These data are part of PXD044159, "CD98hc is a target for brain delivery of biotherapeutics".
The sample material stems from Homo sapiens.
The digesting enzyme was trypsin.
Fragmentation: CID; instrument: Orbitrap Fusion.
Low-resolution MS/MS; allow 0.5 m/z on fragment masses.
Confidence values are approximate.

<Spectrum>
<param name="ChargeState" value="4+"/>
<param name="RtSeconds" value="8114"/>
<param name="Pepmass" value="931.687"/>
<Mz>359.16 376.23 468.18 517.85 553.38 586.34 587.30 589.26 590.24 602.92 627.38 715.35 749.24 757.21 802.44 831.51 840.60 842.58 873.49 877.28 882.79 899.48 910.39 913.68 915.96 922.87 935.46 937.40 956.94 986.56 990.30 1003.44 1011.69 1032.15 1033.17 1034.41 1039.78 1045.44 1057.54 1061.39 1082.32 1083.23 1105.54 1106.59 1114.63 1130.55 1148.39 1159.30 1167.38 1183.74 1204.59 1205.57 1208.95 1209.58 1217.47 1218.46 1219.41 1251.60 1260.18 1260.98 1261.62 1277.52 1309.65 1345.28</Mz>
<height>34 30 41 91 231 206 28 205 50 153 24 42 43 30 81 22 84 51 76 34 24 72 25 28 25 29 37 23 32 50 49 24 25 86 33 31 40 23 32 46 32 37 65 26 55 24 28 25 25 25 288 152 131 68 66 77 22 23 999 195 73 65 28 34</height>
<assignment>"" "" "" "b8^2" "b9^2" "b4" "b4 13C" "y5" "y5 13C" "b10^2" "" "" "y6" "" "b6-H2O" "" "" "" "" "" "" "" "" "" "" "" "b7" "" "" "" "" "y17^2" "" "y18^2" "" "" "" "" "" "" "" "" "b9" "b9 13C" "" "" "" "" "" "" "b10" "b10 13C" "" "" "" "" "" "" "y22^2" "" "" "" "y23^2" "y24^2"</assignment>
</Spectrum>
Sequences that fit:
1. [+229.1629]-VSGISM[+15.9949]DVAVPEETGQDPALEVEQC[+57.0215]SC[+57.0215]PPGYR at M+1	probable
Protein match: Basement membrane-specific heparan sulfate proteoglycan core protein (HSPG2, P98160) | Measured neutral mass: 3722.719 Da (M+1 peak) | Order not shown by the fragments: V1-I4, S5-D7, P11-T14, Q16-S26, P28-R32